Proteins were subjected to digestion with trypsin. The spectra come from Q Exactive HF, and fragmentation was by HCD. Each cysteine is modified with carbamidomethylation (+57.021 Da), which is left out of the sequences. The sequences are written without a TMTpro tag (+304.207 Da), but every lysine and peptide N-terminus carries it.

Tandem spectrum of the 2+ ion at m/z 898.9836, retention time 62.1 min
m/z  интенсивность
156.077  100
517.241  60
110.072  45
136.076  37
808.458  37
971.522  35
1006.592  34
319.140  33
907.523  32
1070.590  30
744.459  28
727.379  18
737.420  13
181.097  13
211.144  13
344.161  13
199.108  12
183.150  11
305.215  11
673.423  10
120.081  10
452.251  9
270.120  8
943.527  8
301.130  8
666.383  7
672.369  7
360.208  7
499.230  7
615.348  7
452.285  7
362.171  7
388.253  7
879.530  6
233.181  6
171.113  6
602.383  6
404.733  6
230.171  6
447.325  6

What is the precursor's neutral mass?
1795.953 Da, i.e. (m/z − 1.00728) × 2.

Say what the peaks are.
mz,ion
110.072,imm(H)
136.076,imm(Y)
156.077,y1+
171.113,int PT-CO
181.097,int PT-H2O
183.150,int PL-CO
199.108,int PT
211.144,int PL
301.130,y2-H2O+
305.215,whole tag
319.140,y2+
344.161,int PTY-H2O
362.171,int PTY
452.251,b1+
499.230,y4-H2O+
517.241,y4+
602.383,b3-CH4SO+
666.383,b3+
673.423,b4-CH4SO+
727.379,y6+
737.420,b4+
744.459,b5-CH4SO+
808.458,b5+
907.523,b6-CH4SO+
943.527,a6+
971.522,b6+
1006.592,b7-CH4SO+
1070.590,b7+

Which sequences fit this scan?
M[Oxidation]ITAAYVPLPTYH
Match confidence: 0.99
Runners-up: none close

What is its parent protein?
RNA-binding protein 39 (RBM39, Q14498), residues 500 to 512.

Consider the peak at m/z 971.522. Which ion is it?
m/z 971.522 corresponds to b6+, i.e. the first 6 residues (MITAAY), charge 1+.

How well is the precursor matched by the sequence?
Using the theoretical m/z of 898.9824, one obtains an error of +1.3 ppm.

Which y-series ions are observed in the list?
y1, y2, y4 and y6.